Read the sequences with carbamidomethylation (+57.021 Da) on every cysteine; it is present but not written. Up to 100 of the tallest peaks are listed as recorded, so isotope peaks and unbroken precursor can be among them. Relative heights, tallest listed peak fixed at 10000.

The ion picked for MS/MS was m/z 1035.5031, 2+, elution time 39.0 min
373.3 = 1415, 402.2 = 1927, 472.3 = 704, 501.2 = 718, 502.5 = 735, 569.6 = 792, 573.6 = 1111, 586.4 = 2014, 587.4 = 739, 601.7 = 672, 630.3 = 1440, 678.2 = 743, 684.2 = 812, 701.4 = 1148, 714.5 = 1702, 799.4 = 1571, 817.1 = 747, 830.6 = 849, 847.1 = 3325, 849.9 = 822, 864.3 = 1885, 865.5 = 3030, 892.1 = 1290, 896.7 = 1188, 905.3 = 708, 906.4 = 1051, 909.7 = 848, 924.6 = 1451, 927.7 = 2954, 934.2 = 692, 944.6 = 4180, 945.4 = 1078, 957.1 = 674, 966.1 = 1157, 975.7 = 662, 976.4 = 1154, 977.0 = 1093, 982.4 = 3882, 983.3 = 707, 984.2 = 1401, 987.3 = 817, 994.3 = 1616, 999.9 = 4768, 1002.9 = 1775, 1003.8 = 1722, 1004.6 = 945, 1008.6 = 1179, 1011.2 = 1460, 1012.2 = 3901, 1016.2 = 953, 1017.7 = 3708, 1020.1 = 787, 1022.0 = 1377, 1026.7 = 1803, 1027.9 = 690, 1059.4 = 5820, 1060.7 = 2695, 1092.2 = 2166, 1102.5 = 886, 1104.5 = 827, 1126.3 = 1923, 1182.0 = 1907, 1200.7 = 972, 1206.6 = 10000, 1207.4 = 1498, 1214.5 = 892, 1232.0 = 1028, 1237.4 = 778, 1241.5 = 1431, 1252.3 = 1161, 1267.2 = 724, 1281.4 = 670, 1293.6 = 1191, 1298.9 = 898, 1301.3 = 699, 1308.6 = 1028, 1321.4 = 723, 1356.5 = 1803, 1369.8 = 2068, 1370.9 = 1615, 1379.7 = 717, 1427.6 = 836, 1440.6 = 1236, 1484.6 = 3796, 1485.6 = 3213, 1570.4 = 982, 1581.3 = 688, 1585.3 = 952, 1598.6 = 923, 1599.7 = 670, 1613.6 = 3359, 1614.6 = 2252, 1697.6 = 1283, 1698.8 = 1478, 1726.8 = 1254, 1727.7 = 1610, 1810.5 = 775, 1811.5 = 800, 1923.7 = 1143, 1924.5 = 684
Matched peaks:
y(3)	373.3
y(4)	472.3
b(5)	586.4
b(5) isotope	587.4
b(6)-NH3	684.2
b(6)	701.4
y(6)	714.5
b(7)-NH3	847.1
b(7)	864.3
y(8)	944.6
y(8) isotope	945.4
b(8)-NH3	994.3
b(8)	1011.2
precursor-H2O++	1026.7
y(9)	1059.4
b(9)	1126.3
y(10)	1206.6
y(10) isotope	1207.4
b(10)	1241.5
b(11)	1356.5
y(11)	1369.8
y(11) isotope	1370.9
y(12)	1484.6
y(12) isotope	1485.6
b(13)	1598.6
b(13) isotope	1599.7
y(13)	1613.6
y(13) isotope	1614.6
b(14)	1697.6
y(14)	1726.8
y(14) isotope	1727.7
b(16)	1923.7
Rank 1: TNQIEDYFDN[Deamidated]DLEVLLK (strong)
Chemical formula: C92H140N20O34; Calculated monoisotopic mass: 2068.9841 Da; Precursor mass error: +3.7 ppm; Matched intensity: 44%; Backbone bonds with an ion: 12 of 16; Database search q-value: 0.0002; Neutral mass: 2068.992 Da

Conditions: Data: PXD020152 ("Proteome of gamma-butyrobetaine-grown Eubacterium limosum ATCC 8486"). Origin (species): Eubacterium limosum. Sample conditions: strain: ATCC 8486; genome: CP019962.1; material: cells; treatment: gamma-butyrobetaine as growth substrate; dose: 50 mM; medium: defined anaerobic low salt medium. Protease: trypsin. Instrument = Orbitrap Fusion. MS2 resolution: low (0.5 m/z tolerance).